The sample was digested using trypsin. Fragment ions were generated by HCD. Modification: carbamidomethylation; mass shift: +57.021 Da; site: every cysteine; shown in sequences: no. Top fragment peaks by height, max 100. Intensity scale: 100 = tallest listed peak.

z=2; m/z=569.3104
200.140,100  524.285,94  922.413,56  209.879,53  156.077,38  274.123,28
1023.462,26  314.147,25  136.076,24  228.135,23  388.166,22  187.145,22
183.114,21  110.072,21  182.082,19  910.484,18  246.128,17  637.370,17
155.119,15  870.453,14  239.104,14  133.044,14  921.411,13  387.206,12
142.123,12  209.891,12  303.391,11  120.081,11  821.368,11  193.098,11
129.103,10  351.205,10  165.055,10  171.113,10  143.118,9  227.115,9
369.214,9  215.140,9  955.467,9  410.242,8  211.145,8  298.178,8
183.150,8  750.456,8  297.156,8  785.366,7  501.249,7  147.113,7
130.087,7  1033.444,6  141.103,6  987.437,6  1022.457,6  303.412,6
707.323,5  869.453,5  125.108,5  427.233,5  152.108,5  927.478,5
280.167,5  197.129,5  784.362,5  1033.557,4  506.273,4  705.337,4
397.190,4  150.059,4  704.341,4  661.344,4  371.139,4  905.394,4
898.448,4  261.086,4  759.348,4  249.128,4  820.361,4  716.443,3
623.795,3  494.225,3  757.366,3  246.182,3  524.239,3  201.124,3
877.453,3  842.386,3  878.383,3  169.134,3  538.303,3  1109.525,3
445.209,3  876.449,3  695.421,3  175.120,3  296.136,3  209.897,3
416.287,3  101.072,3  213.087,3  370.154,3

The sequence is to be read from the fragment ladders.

Precursor m/z 569.3104 at 2+ works out to 1136.606 Da neutral mass.

y ions read from the C-terminal end; the starting point is water plus a proton (19.018):
y1 156.077: +137.059 = H
y2 227.115: +71.038 = A
y3 314.147: +87.032 = S
y4 427.233: +113.086 = L/I
y5 524.285: +97.052 = P
y6 637.370: +113.085 = L/I
y7 750.456: +113.086 = L/I
y8 910.484: +160.028 = C(+57.02)
End of the y ladder to MH+: 227.13 = a gap, perhaps A + R, or L/I + N, or Q + V

b series | from N-terminus | start H+ (1.007):
b2 228.135: +227.128 = a gap, perhaps A + R, or L/I + N, or Q + V
b3 388.166: +160.031 = C(+57.02)
b4 501.249: +113.083 = L/I

What the steps support is (227.128 Da)CLLPLSAH; they leave the rest open. Leu and Ile weigh the same, so both are written L.

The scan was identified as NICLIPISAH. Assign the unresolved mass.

227.128 = NI (calculated 227.127)
Whole peptide: calculated 1136.601 Da, measured 1136.606.

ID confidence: 0.99
Annotated peaks: y1 156.077 | y2 227.115 | y3 314.147 | y4 427.233 | y5 524.285 | y6 637.370 | y7 750.456 | y8 910.484 | b2 228.135 | b3 388.166 | b4 501.249 | y3-H2O 296.136 | y5-H2O 506.273 | b3-H2O 370.154 | b3-NH3 371.139 | a2 200.140 | PIS-H2O internal 280.167 | PIS internal 298.178 | PISA internal 369.214 | ICL internal 387.206 | immonium H 110.072 | immonium C(cam) 133.044